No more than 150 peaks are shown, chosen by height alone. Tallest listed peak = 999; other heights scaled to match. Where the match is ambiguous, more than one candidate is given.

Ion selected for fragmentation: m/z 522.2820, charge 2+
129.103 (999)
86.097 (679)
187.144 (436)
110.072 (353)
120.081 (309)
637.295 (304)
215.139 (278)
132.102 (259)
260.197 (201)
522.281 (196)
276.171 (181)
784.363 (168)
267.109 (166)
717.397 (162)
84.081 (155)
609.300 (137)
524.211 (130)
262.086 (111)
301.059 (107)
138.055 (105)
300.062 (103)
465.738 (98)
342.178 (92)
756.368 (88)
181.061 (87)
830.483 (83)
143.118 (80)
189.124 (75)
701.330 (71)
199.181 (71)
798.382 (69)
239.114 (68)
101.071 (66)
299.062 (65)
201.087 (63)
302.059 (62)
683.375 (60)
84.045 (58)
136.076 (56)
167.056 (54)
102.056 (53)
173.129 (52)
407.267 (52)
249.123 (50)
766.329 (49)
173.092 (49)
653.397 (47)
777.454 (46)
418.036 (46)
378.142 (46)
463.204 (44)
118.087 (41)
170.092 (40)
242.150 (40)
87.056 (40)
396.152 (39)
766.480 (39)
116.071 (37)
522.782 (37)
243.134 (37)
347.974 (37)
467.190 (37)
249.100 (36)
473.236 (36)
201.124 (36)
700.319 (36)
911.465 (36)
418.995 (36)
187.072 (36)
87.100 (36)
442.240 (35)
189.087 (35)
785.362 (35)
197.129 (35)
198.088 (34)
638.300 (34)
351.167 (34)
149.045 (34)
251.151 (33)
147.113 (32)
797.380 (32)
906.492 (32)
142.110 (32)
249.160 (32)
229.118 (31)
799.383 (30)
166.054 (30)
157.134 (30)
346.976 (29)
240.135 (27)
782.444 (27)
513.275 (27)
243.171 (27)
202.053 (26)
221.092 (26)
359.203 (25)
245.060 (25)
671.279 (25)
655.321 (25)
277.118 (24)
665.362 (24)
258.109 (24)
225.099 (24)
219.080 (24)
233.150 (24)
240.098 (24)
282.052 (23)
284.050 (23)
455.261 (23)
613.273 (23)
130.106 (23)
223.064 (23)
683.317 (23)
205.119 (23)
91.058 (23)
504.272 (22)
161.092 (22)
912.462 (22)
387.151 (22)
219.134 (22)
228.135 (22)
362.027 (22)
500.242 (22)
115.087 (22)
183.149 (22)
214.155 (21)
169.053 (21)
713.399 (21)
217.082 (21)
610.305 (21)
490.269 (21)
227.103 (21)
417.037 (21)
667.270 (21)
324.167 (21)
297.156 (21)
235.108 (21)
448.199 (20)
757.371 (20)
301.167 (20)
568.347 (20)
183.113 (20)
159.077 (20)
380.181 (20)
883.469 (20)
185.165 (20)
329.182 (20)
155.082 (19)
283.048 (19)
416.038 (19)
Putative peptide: HEEAGIFKL, probability 99%
Chemical formula: C48H74N12O14
Theoretical neutral mass: 1042.5447 Da
Precursor mass error: +4.5 ppm
Backbone bonds with an ion: 8 of 8
Protein: Meiotic recombination protein DMC1/LIM15 homolog (DMC1, Q14565)
Observed mass: 1042.549 Da
Stretches of unproven order: none
Labelled peaks: imm E-H2O = 84.045, imm K-NH3 = 84.081, imm L/I = 86.097, imm L/I iso1 = 87.100, imm E = 102.056, imm H = 110.072, imm F = 120.081, y1 = 132.102, a2 = 239.114, int. EAG-H2O = 240.098, int. AGI = 242.150, y2-NH3 = 243.171, b2-H2O = 249.100, int. EAG = 258.109, y2 = 260.197, b2 = 267.109, b3-H2O = 378.142, int. EEAG = 387.151, b3 = 396.152, y3 = 407.267, b4 = 467.190, p-H2O(2+) = 513.275, p(2+) = 522.281, p(2+) iso1 = 522.782, b5 = 524.211, a6 = 609.300, a6 iso1 = 610.305, b6 = 637.295, b6 iso1 = 638.300, a7 = 756.368, a7 iso1 = 757.371, y7 = 777.454, b7 = 784.363, b7 iso1 = 785.362, y8 = 906.492

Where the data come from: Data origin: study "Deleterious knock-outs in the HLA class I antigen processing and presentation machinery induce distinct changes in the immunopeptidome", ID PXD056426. Source species: Homo sapiens. Sample conditions: strain: HAP1; material: cultured cells; extract: HLA class I immunopeptides (W6/32 immunoprecipitation). These peptides were analyzed without prior protease digestion. Fragmentation was carried out by HCD, with Q Exactive HF as the instrument.